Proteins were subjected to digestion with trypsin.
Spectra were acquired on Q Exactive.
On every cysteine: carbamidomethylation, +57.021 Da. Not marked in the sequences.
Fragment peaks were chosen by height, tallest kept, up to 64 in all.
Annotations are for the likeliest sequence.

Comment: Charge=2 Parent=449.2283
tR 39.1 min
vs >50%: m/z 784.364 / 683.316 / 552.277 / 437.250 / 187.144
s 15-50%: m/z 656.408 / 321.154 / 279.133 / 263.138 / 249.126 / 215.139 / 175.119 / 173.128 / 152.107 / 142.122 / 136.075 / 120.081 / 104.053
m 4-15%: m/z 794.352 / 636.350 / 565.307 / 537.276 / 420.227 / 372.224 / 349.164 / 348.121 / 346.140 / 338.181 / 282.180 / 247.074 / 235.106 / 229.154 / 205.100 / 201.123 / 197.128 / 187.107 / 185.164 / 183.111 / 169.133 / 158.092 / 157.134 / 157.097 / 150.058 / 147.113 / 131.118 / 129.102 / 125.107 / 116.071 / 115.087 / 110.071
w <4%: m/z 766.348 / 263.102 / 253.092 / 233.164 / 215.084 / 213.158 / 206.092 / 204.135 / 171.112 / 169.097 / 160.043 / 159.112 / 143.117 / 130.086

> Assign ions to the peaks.
104.053 -> imm(M), 136.075 -> imm(Y), 158.092 -> y1-NH3, 175.119 -> y1, 187.144 -> a2, 197.128 -> b2-H2O, 215.139 -> b2, 247.074 -> internal-MD, 263.138 -> internal-VY, 321.154 -> y2-NH3, 338.181 -> y2, 346.140 -> internal-MDV, 348.121 -> internal-TMD, 420.227 -> y3-NH3, 437.250 -> y3, 552.277 -> y4, 683.316 -> y5, 766.348 -> y6-H2O, 784.364 -> y6

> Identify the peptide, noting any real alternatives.
LTMDVYR
Estimated confidence: 99%

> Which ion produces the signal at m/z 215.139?
The identity of the m/z 215.139 peak is b2: the first 2 residues (LT), charge 1+.

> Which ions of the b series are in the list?
b2.

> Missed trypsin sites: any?
None.

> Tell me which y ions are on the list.
y1, y2, y3, y4, y5 and y6.